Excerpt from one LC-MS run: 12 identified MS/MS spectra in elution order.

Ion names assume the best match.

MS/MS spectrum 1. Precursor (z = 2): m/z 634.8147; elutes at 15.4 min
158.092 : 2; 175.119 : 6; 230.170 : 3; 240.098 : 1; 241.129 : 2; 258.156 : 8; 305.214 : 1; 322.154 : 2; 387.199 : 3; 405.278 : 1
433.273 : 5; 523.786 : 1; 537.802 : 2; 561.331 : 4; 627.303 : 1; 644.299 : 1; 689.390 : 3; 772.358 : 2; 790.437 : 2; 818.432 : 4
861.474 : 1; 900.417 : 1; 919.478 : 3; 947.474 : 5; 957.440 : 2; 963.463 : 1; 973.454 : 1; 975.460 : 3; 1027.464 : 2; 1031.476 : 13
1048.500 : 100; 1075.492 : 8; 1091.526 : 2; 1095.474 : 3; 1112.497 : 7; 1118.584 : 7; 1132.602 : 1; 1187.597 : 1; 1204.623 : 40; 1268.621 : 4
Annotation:
m/z 175.119: y1 +R
m/z 322.154: y2 +M(+15.99)
m/z 433.273: b1 +(+304.21)-Q
m/z 561.331: b2 +Q
m/z 689.390: b3 +Q
m/z 818.432: b4 +E
m/z 947.474: b5 +E
m/z 158.092: y1-NH3
m/z 258.156: y2-CH4SO
m/z 387.199: y3-CH4SO
m/z 644.299: y5-CH4SO
m/z 772.358: y6-CH4SO
m/z 405.278: a1
m/z 790.437: a4
m/z 919.478: a5
m/z 1268.621: precursor
m/z 305.214: tag ion
Best candidate: (+304.21)-QQQEEM(+15.99)R
ID confidence: fairly high

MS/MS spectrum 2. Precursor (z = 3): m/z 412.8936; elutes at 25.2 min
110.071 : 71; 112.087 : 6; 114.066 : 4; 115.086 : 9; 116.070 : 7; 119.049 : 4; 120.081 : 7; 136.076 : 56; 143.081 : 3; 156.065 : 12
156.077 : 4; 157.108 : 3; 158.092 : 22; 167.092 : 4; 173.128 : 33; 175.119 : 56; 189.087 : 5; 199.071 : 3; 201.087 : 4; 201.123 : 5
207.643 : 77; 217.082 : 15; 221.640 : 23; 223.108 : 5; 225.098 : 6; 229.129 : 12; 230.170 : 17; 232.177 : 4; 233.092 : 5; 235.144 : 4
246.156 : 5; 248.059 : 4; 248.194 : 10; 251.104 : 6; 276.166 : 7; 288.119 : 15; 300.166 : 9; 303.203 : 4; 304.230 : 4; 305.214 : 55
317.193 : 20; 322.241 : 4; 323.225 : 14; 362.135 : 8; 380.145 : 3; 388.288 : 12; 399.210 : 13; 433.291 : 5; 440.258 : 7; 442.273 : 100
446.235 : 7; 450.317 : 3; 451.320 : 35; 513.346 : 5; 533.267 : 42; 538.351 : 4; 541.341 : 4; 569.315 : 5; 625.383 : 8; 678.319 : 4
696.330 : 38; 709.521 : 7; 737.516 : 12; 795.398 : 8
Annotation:
m/z 175.119: y1 +R
m/z 246.156: y2 +A
m/z 317.193: y3 +A
m/z 446.235: y4 +E
m/z 533.267: y5 +S
m/z 696.330: y6 +Y
m/z 795.398: y7 +V
m/z 442.273: b1 +(+304.21)-H
m/z 221.640: b1++
m/z 541.341: b2 +V
m/z 157.108: y1-H2O
m/z 158.092: y1-NH3
m/z 229.129: y2-NH3
m/z 300.166: y3-NH3
m/z 678.319: y6-H2O
m/z 513.346: a2
m/z 115.086: internal AA-CO
m/z 143.081: internal AA
m/z 189.087: internal SE-CO
m/z 199.071: internal SE-H2O
m/z 201.087: internal EA
m/z 217.082: internal SE
m/z 223.108: internal YS-CO
m/z 233.092: internal YS-H2O
m/z 251.104: internal YS
m/z 288.119: internal SEA
m/z 362.135: internal YSE-H2O
m/z 380.145: internal YSE
m/z 110.071: Imm-H
m/z 112.087: Imm-R-NH3
m/z 136.076: Imm-Y
m/z 305.214: tag ion
Best candidate: (+304.21)-HVYSEAAR
ID confidence: high

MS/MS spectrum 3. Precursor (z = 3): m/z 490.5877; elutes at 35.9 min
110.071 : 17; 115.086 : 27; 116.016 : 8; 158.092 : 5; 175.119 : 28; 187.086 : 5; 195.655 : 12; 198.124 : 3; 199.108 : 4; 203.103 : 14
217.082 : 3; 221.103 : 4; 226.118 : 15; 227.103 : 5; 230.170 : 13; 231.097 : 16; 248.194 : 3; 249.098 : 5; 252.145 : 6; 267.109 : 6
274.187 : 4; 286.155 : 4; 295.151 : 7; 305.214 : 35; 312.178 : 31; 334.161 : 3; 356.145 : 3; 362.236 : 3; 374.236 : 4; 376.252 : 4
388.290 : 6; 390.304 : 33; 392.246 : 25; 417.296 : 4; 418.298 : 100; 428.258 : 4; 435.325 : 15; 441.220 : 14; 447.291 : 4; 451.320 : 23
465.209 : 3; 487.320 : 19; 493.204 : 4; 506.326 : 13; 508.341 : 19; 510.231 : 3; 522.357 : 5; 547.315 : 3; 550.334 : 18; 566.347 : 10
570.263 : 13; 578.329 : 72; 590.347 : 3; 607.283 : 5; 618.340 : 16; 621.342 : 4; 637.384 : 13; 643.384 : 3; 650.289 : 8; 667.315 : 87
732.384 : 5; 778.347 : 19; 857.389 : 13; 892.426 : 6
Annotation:
m/z 175.119: y1 +R
m/z 312.178: y2 +H
m/z 441.220: y3 +E
m/z 570.263: y4 +E
m/z 667.315: y5 +P
m/z 334.161: y5++
m/z 892.426: y7 +PQ
m/z 418.298: b1 +(+304.21)-I
m/z 578.329: b2 +C(+57.02)
m/z 158.092: y1-NH3
m/z 295.151: y2-NH3
m/z 650.289: y5-NH3
m/z 778.347: y6-NH3
m/z 390.304: a1
m/z 550.334: a2
m/z 198.124: internal PQ-CO
m/z 199.108: internal PE-CO
m/z 226.118: internal PQ
m/z 227.103: internal PE
m/z 249.098: internal EH-H2O
m/z 267.109: internal EH
m/z 356.145: internal PEE
m/z 493.204: internal PEEH
m/z 110.071: Imm-H
m/z 305.214: tag ion
Best candidate: (+304.21)-IC(+57.02)PQPEEHR
ID confidence: high

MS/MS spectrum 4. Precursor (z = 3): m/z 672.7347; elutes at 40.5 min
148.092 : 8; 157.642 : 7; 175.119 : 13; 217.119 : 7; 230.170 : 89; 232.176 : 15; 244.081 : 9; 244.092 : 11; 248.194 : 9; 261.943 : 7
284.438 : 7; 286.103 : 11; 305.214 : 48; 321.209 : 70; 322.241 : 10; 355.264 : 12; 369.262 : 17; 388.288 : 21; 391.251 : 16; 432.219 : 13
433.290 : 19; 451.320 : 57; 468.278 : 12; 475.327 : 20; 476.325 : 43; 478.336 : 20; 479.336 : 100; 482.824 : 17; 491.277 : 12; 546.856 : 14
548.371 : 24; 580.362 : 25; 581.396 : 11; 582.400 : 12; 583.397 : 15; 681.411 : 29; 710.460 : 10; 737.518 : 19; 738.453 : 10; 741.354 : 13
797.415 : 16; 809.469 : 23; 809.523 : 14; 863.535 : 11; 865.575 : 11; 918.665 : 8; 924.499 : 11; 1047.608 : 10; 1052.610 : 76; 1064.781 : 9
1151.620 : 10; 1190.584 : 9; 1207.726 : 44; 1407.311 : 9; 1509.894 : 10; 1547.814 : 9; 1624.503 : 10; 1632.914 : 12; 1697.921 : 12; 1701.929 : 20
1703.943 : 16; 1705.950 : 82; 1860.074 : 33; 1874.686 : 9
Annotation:
m/z 451.320: y1 +K(+304.21)
m/z 580.362: y2 +E
m/z 681.411: y3 +T
m/z 809.469: y4 +Q
m/z 924.499: y5 +D
m/z 1151.620: y7 +VQ
m/z 737.518: b1 +(+304.21)-K(+304.21)
m/z 369.262: b1++
m/z 865.575: b2 +Q
m/z 433.290: b2++
m/z 482.824: b3++ +V
m/z 546.856: b4++ +Q
m/z 1207.726: b5 +D
m/z 305.214: tag ion
Best candidate: (+304.21)-K(+304.21)QVQDQTEK(+304.21)
ID confidence: high

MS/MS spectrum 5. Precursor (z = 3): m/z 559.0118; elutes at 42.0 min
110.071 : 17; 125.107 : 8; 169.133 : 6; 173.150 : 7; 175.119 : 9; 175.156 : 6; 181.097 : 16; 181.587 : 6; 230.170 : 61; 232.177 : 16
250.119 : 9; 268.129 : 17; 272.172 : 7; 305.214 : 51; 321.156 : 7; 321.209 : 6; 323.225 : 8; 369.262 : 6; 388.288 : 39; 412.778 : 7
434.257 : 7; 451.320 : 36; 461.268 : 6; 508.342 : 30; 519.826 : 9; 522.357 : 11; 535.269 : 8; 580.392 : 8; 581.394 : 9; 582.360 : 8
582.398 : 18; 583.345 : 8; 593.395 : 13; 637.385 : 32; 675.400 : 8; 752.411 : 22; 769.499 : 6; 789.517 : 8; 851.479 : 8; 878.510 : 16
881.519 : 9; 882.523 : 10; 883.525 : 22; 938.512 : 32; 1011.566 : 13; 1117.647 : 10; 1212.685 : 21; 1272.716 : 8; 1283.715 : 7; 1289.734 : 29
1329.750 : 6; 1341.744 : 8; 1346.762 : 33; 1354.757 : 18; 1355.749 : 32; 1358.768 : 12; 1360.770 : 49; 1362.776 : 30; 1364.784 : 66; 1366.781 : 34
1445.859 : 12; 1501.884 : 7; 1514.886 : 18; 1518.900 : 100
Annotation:
m/z 451.320: y1 +K(+304.21)
m/z 508.342: y2 +G
m/z 637.385: y3 +E
m/z 752.411: y4 +D
m/z 851.479: y5 +V
m/z 938.512: y6 +S
m/z 369.262: b1++ +(+304.21)-K(+304.21)
m/z 412.778: b2++ +S
m/z 519.826: b4++ +VD
m/z 305.214: tag ion
Best candidate: (+304.21)-K(+304.21)SVDEGK(+304.21)
ID confidence: high

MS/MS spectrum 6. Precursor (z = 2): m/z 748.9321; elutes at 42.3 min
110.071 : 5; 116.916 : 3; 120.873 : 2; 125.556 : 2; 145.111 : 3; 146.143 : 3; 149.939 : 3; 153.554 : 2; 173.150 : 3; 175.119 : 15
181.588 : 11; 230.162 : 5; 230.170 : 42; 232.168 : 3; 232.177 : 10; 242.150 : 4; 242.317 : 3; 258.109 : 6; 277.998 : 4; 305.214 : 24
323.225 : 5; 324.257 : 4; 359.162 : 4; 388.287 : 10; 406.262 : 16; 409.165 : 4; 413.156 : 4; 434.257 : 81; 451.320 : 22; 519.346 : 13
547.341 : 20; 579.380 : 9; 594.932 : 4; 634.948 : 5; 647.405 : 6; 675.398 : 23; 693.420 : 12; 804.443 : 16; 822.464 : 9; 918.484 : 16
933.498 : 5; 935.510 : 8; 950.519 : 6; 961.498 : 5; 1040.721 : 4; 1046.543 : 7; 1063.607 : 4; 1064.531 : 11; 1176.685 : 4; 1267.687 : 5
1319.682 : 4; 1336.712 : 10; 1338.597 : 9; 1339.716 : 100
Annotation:
m/z 451.320: y1 +K(+304.21)
m/z 579.380: y2 +Q
m/z 693.420: y3 +N
m/z 822.464: y4 +E
m/z 950.519: y5 +Q
m/z 1063.607: y6 +I
m/z 434.257: b1 +(+304.21)-E
m/z 547.341: b2 +I
m/z 675.398: b3 +Q
m/z 804.443: b4 +E
m/z 918.484: b5 +N
m/z 1046.543: b6 +Q
m/z 933.498: y5-NH3
m/z 406.262: a1
m/z 519.346: a2
m/z 647.405: a3
m/z 242.150: internal IQ
m/z 258.109: internal QE
m/z 305.214: tag ion
Best candidate: (+304.21)-EIQENQK(+304.21)
ID confidence: high

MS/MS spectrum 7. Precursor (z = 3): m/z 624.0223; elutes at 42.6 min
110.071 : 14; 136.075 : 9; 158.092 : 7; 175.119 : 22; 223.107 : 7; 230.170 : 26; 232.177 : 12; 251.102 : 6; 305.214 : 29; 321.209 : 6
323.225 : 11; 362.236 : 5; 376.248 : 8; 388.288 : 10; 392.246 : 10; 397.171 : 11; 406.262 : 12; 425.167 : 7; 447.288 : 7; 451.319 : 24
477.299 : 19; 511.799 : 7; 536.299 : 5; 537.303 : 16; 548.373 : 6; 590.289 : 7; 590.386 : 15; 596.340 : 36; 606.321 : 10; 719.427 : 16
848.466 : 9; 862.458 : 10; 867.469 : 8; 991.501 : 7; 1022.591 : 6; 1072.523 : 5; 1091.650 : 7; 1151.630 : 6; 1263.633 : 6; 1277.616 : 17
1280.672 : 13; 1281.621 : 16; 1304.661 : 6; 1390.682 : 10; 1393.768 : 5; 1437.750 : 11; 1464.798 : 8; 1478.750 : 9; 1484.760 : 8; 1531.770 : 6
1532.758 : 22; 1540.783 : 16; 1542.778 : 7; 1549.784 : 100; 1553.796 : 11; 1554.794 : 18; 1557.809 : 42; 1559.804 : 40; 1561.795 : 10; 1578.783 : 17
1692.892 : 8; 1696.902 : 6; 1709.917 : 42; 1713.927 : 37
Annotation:
m/z 451.319: y1 +K(+304.21)
m/z 1022.591: y6
m/z 511.799: y6++
m/z 1151.630: y7 +E
m/z 1280.672: y8 +E
m/z 1393.768: y9 +I
m/z 1464.798: y10 +A
m/z 406.262: b1 +(+304.21)-T
m/z 477.299: b2 +A
m/z 590.386: b3 +I
m/z 719.427: b4 +E
m/z 848.466: b5 +E
m/z 1263.633: b9
m/z 305.214: tag ion
Best candidate: (+304.21)-TAIEESQAERK(+304.21)
ID confidence: high

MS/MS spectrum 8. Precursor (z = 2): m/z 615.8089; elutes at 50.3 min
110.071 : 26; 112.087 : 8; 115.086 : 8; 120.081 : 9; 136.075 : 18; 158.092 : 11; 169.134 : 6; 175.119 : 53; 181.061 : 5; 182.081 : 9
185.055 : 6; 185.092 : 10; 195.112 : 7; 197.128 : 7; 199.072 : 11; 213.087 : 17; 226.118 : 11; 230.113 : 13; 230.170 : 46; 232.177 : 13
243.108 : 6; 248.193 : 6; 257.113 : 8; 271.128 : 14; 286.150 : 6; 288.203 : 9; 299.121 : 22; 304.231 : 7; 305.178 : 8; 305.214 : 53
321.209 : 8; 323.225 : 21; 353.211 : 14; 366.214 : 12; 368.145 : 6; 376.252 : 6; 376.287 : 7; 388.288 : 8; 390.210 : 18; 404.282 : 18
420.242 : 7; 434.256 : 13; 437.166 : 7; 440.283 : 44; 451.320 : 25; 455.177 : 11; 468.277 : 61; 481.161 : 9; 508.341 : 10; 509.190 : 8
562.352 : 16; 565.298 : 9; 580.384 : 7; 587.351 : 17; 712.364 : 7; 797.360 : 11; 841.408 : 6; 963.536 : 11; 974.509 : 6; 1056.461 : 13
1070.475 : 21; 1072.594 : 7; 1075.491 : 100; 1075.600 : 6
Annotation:
m/z 175.119: y1 +R
m/z 390.210: y3 +SQ
m/z 797.360: y6 +MFE
m/z 434.256: b1 +(+304.21)-E
m/z 565.298: b2 +M
m/z 712.364: b3 +F
m/z 841.408: b4 +E
m/z 158.092: y1-NH3
m/z 286.150: y2-NH3
m/z 112.087: Imm-R-NH3
m/z 120.081: Imm-F
m/z 305.214: tag ion
Best candidate: (+304.21)-EMFESQR
ID confidence: fairly high

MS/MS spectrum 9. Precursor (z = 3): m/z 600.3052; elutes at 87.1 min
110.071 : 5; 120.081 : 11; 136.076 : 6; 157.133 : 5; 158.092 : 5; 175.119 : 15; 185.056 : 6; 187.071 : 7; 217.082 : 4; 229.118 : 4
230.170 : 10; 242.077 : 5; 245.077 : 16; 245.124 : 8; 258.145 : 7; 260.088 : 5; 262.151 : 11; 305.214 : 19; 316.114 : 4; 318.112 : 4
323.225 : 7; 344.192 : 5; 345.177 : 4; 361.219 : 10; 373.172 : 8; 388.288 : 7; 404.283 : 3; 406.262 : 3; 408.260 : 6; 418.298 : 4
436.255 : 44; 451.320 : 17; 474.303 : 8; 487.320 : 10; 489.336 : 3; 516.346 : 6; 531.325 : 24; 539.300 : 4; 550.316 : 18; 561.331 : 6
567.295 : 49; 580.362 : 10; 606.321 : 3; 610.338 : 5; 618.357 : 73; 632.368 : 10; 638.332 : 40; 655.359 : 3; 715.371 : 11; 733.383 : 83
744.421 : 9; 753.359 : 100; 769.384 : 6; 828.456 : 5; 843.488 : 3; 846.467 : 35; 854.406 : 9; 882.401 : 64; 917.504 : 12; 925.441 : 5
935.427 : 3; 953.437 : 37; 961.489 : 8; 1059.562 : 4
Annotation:
m/z 175.119: y1 +R
m/z 262.151: y2 +S
m/z 361.219: y3 +V
m/z 474.303: y4 +L
m/z 531.325: y5 +G
m/z 618.357: y6 +S
m/z 733.383: y7 +D
m/z 846.467: y8 +L
m/z 917.504: y9 +A
m/z 436.255: b1 +(+304.21)-M
m/z 567.295: b2 +M
m/z 638.332: b3 +A
m/z 753.359: b4 +D
m/z 882.401: b5 +E
m/z 953.437: b6 +A
m/z 158.092: y1-NH3
m/z 245.124: y2-NH3
m/z 344.192: y3-NH3
m/z 715.371: y7-H2O
m/z 828.456: y8-H2O
m/z 935.427: b6-H2O
m/z 408.260: a1
m/z 539.300: a2
m/z 610.338: a3
m/z 854.406: a5
m/z 925.441: a6
m/z 187.071: internal AD
m/z 217.082: internal DE-CO
m/z 229.118: internal LD
m/z 242.077: internal DSG-H2O
m/z 245.077: internal DE
m/z 258.145: internal SGL
m/z 260.088: internal DSG
m/z 316.114: internal ADE
m/z 318.112: internal MAD
m/z 373.172: internal LDSG
m/z 305.214: tag ion
Best candidate: (+304.21)-MMADEALDSGLVSR
ID confidence: high

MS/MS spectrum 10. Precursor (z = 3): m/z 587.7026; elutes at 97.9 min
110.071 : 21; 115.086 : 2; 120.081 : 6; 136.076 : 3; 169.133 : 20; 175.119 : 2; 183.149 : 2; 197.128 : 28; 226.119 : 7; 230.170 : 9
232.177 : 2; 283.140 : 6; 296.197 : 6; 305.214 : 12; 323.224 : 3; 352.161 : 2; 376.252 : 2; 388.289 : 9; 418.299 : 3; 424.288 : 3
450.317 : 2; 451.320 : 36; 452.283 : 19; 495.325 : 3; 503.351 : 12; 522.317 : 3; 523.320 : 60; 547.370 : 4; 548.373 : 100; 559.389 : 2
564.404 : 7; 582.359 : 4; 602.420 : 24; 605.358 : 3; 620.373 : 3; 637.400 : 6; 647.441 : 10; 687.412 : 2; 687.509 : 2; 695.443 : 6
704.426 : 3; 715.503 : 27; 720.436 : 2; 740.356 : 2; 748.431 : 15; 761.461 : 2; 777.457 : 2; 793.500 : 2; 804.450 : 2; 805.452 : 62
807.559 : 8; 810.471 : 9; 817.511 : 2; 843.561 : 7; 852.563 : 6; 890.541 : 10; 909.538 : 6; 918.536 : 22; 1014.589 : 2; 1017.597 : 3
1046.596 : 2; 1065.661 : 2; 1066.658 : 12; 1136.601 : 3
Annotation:
m/z 451.320: y1 +K(+304.21)
m/z 564.404: y2 +L
m/z 695.443: y3 +M
m/z 810.471: y4 +D
m/z 909.538: y5 +V
m/z 1046.596: y6 +H
m/z 503.351: b2 +(+304.21)-VV
m/z 602.420: b3 +V
m/z 715.503: b4 +L
m/z 852.563: b5 +H
m/z 1066.658: b7 +VD
m/z 687.509: a4
m/z 352.161: internal HVD
m/z 110.071: Imm-H
m/z 305.214: tag ion
Best candidate: (+304.21)-VVVLHVDMLK(+304.21)
ID confidence: high

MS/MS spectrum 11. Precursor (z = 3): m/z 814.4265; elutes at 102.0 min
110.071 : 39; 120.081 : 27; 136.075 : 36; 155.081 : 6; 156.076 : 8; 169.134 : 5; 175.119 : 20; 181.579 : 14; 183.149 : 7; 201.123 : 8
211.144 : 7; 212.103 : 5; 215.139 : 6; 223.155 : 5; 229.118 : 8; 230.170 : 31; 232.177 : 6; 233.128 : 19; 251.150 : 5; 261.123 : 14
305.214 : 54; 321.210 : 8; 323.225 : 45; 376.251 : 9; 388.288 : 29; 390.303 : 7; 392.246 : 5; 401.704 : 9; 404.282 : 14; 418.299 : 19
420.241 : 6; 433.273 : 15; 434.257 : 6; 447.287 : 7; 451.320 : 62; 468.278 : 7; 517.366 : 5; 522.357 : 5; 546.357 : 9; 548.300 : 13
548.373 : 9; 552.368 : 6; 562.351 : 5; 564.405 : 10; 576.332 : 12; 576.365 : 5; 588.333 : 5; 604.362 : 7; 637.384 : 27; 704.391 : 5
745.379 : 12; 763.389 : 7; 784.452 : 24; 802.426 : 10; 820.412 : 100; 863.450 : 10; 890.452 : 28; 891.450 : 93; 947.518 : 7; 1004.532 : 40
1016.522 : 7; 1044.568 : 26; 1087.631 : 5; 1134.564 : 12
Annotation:
m/z 451.320: y1 +K(+304.21)
m/z 637.384: y3 +GE
m/z 784.452: y4 +F
m/z 947.518: y5 +Y
m/z 1044.568: y6 +P
m/z 433.273: b1 +(+304.21)-Q
m/z 548.300: b2 +D
m/z 763.389: b4 +SQ
m/z 820.412: b5 +G
m/z 891.450: b6 +A
m/z 1004.532: b7 +L
m/z 562.351: y2-H2O
m/z 802.426: y11-H2O++
m/z 745.379: b4-H2O
m/z 863.450: a6
m/z 233.128: internal YP-CO
m/z 261.123: internal YP
m/z 120.081: Imm-F
m/z 136.075: Imm-Y
m/z 305.214: tag ion
Best candidate: (+304.21)-QDSQGALMVYPYFGEK(+304.21)
ID confidence: high

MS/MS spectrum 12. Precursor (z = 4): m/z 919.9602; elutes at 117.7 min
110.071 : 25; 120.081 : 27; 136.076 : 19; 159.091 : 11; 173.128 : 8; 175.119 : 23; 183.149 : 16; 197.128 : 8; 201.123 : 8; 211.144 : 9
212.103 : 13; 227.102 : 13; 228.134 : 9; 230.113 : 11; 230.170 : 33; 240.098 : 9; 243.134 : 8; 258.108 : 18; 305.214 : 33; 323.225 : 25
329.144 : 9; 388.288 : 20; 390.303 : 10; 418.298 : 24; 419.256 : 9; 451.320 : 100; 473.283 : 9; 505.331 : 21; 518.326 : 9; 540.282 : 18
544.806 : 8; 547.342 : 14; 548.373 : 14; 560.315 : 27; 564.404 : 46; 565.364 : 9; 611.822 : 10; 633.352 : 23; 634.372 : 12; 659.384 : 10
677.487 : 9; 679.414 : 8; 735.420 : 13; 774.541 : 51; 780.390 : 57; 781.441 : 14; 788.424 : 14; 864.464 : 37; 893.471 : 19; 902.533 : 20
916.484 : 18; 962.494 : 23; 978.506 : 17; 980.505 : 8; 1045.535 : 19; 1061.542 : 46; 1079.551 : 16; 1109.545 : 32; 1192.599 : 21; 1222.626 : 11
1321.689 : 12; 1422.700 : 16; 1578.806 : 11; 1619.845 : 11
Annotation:
m/z 175.119: y1 +R
m/z 473.283: y4 +GLQ
m/z 560.315: y5 +S
m/z 659.384: y6 +V
m/z 788.424: y7 +E
m/z 916.484: y8 +Q
m/z 1045.535: y9 +E
m/z 1192.599: y10 +F
m/z 418.298: b1 +(+304.21)-L
m/z 547.342: b2 +E
m/z 634.372: b3 +S
m/z 735.420: b4 +T
m/z 864.464: b5 +E
m/z 978.506: b6 +N
m/z 1079.551: b7 +T
m/z 1061.542: b7-H2O
m/z 390.303: a1
m/z 329.144: internal QEA
m/z 120.081: Imm-F
m/z 305.214: tag ion
Best candidate: (+304.21)-LESTENTLQEATSSISLM(+15.99)TQFEQEVSGLQR
ID confidence: high
Likely also present: (+304.21)-NVDM(+15.99)LSELVQEYDEPILK(+304.21) (3+), giving y1 451.320, b2 518.326, y2 564.404, b3 633.352, y3 677.487, y4 774.541, b4 780.390, b5 893.471, b6 980.505, b7 1109.545, b8 1222.626, b11 1578.806

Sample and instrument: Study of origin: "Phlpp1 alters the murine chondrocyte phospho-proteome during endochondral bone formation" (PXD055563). The specimen is from Mus musculus. Conditions of this sample: material: chondrocytes; extract: total protein (unenriched); fraction: 08. Digestion protease: trypsin. Which instrument? Orbitrap Fusion Lumos.